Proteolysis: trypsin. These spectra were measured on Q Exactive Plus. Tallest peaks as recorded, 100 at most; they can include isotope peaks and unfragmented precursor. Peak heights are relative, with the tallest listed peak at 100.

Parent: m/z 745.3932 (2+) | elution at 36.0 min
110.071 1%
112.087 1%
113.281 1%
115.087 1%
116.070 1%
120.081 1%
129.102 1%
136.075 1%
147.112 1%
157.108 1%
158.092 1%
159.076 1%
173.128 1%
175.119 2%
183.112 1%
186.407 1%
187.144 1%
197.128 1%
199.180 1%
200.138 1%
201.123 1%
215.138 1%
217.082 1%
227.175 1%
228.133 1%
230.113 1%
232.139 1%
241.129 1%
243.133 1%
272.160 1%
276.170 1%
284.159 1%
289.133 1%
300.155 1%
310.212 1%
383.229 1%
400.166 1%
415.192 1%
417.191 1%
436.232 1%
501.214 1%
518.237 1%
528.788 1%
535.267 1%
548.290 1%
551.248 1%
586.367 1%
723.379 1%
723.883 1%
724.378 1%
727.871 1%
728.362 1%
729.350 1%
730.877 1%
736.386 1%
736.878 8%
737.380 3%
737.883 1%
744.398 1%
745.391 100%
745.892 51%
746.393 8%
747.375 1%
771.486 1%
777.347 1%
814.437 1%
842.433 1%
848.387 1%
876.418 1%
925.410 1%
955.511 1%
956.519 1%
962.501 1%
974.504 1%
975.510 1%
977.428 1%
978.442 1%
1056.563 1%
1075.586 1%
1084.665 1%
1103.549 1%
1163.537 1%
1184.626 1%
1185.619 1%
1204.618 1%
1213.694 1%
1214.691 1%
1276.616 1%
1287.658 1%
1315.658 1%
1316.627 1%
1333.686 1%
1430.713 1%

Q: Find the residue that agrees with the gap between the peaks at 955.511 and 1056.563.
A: The two peaks differ by 101.052; this matches threonine (T), residue mass 101.048.

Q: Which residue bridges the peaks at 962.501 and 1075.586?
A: The separation is 113.085, consistent with leucine or isoleucine (L/I) at residue mass 113.084.

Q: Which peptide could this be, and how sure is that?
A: REELSNILTQMR
Confidence: high

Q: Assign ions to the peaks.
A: 112.087 = imm. R-NH3, 157.108 = y(1)-H2O, 158.092 = y(1)-NH3, 173.128 = int LS-CO, 175.119 = y(1), 183.112 = int LS-H2O, 187.144 = int LT-CO, 197.128 = int LT-H2O, 199.180 = int IL-CO, 200.138 = int NI-CO, 201.123 = int LS, 215.138 = int LT, 227.175 = int IL, 228.133 = int NI, 230.113 = int TQ, 243.133 = int EL, 289.133 = y(2)-NH3, 415.192 = b(3), 417.191 = y(3)-NH3, 518.237 = y(4)-NH3, 528.788 = b(9)^2, 535.267 = y(4), 729.350 = b(6), 736.386 = precursor-H2O^2, 736.878 = precursor-NH3^2, 737.380 = precursor-NH3^2 iso1, 737.883 = precursor-NH3^2 iso2, 745.391 = precursor^2, 745.892 = precursor^2 iso1, 746.393 = precursor^2 iso2, 814.437 = a(7), 842.433 = b(7), 955.511 = b(8), 956.519 = b(8) iso1, 962.501 = y(8), 1056.563 = b(9), 1075.586 = y(9), 1184.626 = b(10), 1204.618 = y(10), 1315.658 = b(11), 1316.627 = y(11)-NH3, 1333.686 = y(11)

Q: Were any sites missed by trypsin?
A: 1 found, after R1.

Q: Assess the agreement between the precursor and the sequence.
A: Against the calculated m/z of 745.3932, the error is 0.0 ppm.

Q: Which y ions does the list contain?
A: y1, y4, y8, y9, y10 and y11.

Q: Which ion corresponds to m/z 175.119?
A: Identity of m/z 175.119: y(1) - the last residue (R), charge 1+.